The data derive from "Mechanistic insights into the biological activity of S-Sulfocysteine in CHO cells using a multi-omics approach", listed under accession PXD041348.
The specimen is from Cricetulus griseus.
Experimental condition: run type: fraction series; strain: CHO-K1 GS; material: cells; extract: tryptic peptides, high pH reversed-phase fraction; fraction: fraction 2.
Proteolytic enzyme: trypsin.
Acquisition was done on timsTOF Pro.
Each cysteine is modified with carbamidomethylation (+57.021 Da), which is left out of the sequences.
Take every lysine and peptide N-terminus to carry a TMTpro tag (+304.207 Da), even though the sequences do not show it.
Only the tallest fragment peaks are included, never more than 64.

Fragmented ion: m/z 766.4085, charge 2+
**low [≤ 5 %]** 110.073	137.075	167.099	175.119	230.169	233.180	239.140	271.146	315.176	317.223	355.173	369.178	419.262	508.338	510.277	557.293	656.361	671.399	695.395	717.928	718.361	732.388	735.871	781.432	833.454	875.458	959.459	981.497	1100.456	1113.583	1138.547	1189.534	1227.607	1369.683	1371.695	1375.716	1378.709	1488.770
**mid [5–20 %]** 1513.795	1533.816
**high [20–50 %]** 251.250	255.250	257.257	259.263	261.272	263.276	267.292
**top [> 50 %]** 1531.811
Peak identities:
508.338  y2 +GK
671.399  y3 +Y
1113.583  y7
557.293  y7^2
419.262  b1 +N
732.388  b4 +PSE
Proposed peptide: NPSEEYGK, 90%
Formula: C55[13C]14H108N12[15N]4O22
Explained intensity: 3%
Backbone bonds with an ion: 4 of 7
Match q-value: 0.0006
Precursor neutral mass: 1530.802 Da
Order not fixed by the main ion series: P2-E4, G7-K8